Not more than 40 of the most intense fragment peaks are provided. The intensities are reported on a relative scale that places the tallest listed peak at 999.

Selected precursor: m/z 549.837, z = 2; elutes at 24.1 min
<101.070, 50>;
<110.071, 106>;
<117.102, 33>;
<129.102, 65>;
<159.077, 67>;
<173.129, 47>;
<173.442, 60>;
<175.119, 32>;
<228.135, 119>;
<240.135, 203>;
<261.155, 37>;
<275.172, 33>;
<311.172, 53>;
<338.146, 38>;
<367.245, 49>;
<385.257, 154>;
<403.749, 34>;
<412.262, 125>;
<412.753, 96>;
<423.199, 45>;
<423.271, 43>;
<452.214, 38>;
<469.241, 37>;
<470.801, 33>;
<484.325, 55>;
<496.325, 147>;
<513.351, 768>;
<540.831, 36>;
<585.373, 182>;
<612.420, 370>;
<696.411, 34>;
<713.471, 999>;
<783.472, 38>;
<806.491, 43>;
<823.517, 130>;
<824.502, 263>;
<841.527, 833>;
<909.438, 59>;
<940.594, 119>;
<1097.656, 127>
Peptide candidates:
* GTVQTVPLRK: 0.99
Molecular formula: C48H87N15O14; Theoretical neutral mass: 1097.6557 Da; Bond coverage: 5 of 9; Protein's organism: Homo sapiens; Residues the ladder does not order: G1-T2, P7-K10
Peak labels: 101.070 -> imm. Q; 129.102 -> y1-H2O; 159.077 -> b2; 228.135 -> int(VQ); 240.135 -> b3-H2O; 367.245 -> int(PLR); 412.262 -> y7-H2O^2; 412.753 -> y7-NH3^2; 469.241 -> b5-H2O; 470.801 -> y8^2; 496.325 -> y4-NH3; 513.351 -> y4; 540.831 -> precursor-H2O^2; 612.420 -> y5; 713.471 -> y6; 823.517 -> y7-H2O; 824.502 -> y7-NH3; 841.527 -> y7; 940.594 -> y8

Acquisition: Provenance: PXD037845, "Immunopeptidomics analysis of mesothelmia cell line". Sample origin: Homo sapiens. No enzymatic digestion preceded the measurement of these peptides. The instrument used was Orbitrap Fusion.